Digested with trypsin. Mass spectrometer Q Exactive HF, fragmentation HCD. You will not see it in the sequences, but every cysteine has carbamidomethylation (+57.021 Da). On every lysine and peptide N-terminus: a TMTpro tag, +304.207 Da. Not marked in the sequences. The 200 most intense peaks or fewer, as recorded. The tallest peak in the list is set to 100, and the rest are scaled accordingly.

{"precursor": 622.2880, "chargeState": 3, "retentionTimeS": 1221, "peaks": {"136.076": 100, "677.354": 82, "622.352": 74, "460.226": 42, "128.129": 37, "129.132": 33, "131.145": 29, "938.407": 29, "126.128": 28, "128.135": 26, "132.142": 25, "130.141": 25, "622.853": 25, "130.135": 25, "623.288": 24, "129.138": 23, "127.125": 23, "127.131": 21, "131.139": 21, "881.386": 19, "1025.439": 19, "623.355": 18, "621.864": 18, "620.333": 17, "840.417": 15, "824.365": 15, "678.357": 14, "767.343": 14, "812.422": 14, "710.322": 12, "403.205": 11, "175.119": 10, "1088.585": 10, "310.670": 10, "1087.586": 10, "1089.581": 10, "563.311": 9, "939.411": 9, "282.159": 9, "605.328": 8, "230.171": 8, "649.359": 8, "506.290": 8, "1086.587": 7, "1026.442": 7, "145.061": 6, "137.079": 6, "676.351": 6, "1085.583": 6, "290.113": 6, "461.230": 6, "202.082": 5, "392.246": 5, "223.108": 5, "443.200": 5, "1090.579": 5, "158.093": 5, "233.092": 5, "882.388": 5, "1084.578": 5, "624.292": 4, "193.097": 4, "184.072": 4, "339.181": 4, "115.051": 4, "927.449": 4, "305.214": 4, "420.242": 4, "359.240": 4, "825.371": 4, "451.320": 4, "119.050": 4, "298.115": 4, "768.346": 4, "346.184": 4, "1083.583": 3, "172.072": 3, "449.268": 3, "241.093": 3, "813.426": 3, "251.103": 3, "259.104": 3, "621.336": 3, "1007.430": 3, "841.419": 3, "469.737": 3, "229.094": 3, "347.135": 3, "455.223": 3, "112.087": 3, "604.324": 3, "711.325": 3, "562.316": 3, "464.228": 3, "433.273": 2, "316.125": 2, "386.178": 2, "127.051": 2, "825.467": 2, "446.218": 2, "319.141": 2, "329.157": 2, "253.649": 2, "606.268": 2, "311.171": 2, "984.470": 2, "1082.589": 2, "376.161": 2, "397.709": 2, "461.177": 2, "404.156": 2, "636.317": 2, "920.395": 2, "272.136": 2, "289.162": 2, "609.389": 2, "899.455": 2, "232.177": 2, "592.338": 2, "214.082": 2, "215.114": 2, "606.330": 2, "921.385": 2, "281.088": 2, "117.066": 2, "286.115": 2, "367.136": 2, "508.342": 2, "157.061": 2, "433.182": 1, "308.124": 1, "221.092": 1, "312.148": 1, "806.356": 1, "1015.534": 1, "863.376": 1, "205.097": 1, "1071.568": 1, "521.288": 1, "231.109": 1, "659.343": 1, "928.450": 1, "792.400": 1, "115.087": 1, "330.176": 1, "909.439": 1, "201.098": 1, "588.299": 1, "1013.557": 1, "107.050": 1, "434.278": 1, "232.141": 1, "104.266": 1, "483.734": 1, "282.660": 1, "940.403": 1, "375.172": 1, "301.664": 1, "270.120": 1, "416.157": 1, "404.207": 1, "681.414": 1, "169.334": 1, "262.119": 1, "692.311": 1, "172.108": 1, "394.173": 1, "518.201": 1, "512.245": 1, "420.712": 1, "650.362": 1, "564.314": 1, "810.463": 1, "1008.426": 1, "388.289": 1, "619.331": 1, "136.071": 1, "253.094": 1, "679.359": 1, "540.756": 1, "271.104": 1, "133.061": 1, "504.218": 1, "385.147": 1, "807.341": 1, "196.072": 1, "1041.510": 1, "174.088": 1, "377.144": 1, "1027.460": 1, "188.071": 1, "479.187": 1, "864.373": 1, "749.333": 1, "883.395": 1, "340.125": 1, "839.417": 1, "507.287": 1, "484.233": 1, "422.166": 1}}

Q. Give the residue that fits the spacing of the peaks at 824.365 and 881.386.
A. For a gap of 57.021, the match is glycine (G), with residue mass 57.021.

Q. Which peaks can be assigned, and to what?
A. 175.12 (y1 +R), 232.14 (y2 +G), 289.16 (y3 +G), 346.18 (y4 +G), 403.21 (y5 +G), 460.23 (y6 +G), 312.15 (y7 2+ +Y), 710.32 (y8 +S), 767.34 (y9 +G), 824.37 (y10 +G), 881.39 (y11 +G), 938.41 (y12 +G), 1025.44 (y13 +S), 392.25 (b1 +S), 449.27 (b2 +G), 506.29 (b3 +G), 563.31 (b4 +G), 620.33 (b5 +G), 677.35 (b6 +G), 840.42 (b7 +Y), 927.45 (b8 +S), 984.47 (b9 +G), 158.09 (y1-NH3), 215.11 (y2-NH3), 272.14 (y3-NH3), 329.16 (y4-NH3), 386.18 (y5-NH3), 443.20 (y6-NH3), 606.27 (y7-NH3), 692.31 (y8-H2O), 749.33 (y9-H2O), 375.17 (y9-H2O 2+), 806.36 (y10-H2O), 807.34 (y10-NH3), 863.38 (y11-H2O), 920.40 (y12-H2O), 921.39 (y12-NH3), 1007.43 (y13-H2O), 504.22 (y13-H2O 2+), 659.34 (b6-H2O), 909.44 (b8-H2O), 592.34 (a5), 649.36 (a6), 812.42 (a7), 899.46 (a8), 115.05 (int. GG), 117.07 (int. SG-CO), 127.05 (int. SG-H2O), 145.06 (int. SG), 172.07 (int. GGG), 184.07 (int. SGG-H2O), 193.10 (int. GY-CO), 202.08 (int. SGG), 221.09 (int. GY), 223.11 (int. YS-CO), 229.09 (int. GGGG), 233.09 (int. YS-H2O), 251.10 (int. YS), 259.10 (int. SGGG), 290.11 (int. GYS-H2O), 308.12 (int. GYS), 112.09 (imm R-NH3), 136.08 (imm Y), 305.21 (whole tag), 126.13 (tag reporter), 127.13 (tag reporter), 127.13 (tag reporter), 128.13 (tag reporter), 128.14 (tag reporter), 129.13 (tag reporter), 129.14 (tag reporter), 130.14 (tag reporter), 130.14 (tag reporter), 131.14 (tag reporter), 131.15 (tag reporter), 132.14 (tag reporter), 137.08 (imm Y isotope), 404.21 (y5 isotope), 461.23 (y6 isotope), 564.31 (b4 isotope), 621.34 (b5 isotope), 650.36 (a6 isotope), 678.36 (b6 isotope), 679.36 (b6 2nd isotope), 711.33 (y8 isotope), 768.35 (y9 isotope), 813.43 (a7 isotope), 825.37 (y10 isotope), 841.42 (b7 isotope), 864.37 (y11-H2O isotope), 882.39 (y11 isotope), 883.40 (y11 2nd isotope), 928.45 (b8 isotope), 939.41 (y12 isotope), 1008.43 (y13-H2O isotope), 1026.44 (y13 isotope)

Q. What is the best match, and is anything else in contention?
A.
  SGGGGGYSGGGGSYGGGGGR	99%

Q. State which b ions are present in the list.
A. b1, b2, b3, b4, b5, b6, b7, b8 and b9.

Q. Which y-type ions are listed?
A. y1, y2, y3, y4, y5, y6, y7, y8, y9, y10, y11, y12 and y13.